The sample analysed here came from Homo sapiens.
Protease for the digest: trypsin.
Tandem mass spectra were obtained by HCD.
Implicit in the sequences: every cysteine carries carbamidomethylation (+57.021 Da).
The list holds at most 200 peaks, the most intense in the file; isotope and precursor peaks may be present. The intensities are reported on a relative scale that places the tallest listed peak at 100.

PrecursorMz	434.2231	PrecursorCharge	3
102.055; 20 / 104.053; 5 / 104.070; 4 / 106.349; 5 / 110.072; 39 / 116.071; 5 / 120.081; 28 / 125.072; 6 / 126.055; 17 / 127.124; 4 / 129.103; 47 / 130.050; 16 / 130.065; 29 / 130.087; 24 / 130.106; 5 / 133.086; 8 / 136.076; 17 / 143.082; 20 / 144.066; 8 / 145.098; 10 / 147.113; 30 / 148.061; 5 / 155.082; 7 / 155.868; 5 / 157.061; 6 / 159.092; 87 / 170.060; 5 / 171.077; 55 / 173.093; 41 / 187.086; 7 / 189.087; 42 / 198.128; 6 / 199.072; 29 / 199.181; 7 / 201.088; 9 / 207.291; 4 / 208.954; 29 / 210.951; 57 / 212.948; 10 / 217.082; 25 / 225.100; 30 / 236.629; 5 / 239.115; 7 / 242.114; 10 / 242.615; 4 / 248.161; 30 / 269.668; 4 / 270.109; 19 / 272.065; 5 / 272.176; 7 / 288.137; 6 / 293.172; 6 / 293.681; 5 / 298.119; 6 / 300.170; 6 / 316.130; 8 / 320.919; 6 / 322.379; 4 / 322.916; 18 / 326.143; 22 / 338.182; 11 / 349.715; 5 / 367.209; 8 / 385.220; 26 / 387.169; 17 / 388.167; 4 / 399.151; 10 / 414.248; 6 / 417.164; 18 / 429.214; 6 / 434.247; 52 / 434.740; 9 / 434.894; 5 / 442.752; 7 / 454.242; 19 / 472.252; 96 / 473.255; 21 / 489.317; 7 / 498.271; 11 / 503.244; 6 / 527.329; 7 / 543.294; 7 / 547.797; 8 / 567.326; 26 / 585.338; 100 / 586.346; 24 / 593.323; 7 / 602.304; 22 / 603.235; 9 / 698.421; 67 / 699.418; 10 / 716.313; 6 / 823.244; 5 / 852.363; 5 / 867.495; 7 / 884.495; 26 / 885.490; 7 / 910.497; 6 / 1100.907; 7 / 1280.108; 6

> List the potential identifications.
N[Deamidated]TAEWLLSHTK
Probability: 99%

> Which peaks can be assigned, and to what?
* 102.055 = imm. E
* 110.072 = imm. H
* 116.071 = y2-NH3++
* 129.103 = y1-H2O
* 130.087 = y1-NH3
* 145.098 = internal TA-CO
* 147.113 = y1
* 155.082 = internal TA-H2O
* 159.092 = imm. W
* 173.093 = internal TA
* 189.087 = a2
* 199.072 = b2-H2O
* 201.088 = internal AE
* 217.082 = b2
* 225.100 = internal SH
* 236.629 = y4++
* 239.115 = internal HT
* 248.161 = y2
* 270.109 = b3-H2O
* 272.176 = internal WL-CO
* 288.137 = internal EW-CO
* 293.172 = y5++
* 298.119 = internal EW-H2O
* 300.170 = internal WL
* 316.130 = internal EW
* 326.143 = internal SHT
* 338.182 = internal LSH
* 349.715 = y6++
* 367.209 = y3-H2O
* 385.220 = y3
* 387.169 = internal AEW
* 399.151 = b4-H2O
* 417.164 = b4
* 429.214 = internal EWL
* 442.752 = y7++
* 454.242 = y4-H2O
* 472.252 = y4
* 473.255 = y4 M+1
* 498.271 = y8-H2O++
* 567.326 = y5-H2O
* 585.338 = y5
* 586.346 = y5 M+1
* 593.323 = y10++
* 603.235 = b5
* 698.421 = y6
* 699.418 = y6 M+1
* 884.495 = y7

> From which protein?
Purine nucleoside phosphorylase (PNP, P00491), residues 12 to 22.